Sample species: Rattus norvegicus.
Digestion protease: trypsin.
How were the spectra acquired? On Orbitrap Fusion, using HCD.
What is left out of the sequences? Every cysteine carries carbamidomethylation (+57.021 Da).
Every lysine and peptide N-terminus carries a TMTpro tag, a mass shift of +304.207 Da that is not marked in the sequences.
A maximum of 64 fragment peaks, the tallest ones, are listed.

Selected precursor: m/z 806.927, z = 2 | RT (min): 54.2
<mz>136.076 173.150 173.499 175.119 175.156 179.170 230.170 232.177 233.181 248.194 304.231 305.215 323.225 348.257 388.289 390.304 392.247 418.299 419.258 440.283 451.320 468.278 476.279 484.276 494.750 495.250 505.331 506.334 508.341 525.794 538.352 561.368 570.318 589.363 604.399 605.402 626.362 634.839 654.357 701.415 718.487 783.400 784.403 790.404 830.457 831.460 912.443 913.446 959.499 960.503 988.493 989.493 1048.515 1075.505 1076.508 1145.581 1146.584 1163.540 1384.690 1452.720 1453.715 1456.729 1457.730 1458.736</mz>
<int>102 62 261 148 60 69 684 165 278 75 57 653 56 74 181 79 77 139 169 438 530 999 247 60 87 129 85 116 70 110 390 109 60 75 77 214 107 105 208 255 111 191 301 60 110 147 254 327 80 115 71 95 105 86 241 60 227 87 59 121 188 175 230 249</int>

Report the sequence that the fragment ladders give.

Precursor (2+) at m/z 806.927: neutral mass 1611.839 Da.

y ladder, read from the C-terminal end, beginning with water plus a proton (19.018):
y1 451.320: +432.302 = K(+304.21)
y2 538.352: +87.032 = S
y3 701.415: +163.063 = Y
y4 830.457: +129.042 = E
y5 959.499: +129.042 = E
y6 1145.581: +186.082 = W
End of the y ladder to MH+: 467.27 = Y with the terminal +304.21

Take a proton (1.007) as the start and read the b series from the N-terminus:
b1 468.278: +467.271 = Y with the terminal +304.21
b2 654.357: +186.079 = W
b3 783.400: +129.043 = E
b4 912.443: +129.043 = E
b5 1075.505: +163.062 = Y
(MH+ - H2O) less the final b ion: 519.33 = tentatively K(+304.21) + S, order unknown

The spectrum matches YWEEYSK, whose calculated mass is 1611.843 Da.

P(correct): 99%
Peaks accounted for:
136.076 → Imm-Y
305.215 → tag ion
440.283 → a1+
451.320 → y1+
468.278 → b1+
538.352 → y2+
626.362 → a2+
654.357 → b2+
701.415 → y3+
783.400 → b3+
830.457 → y4+
912.443 → b4+
959.499 → y5+
1075.505 → b5+
1145.581 → y6+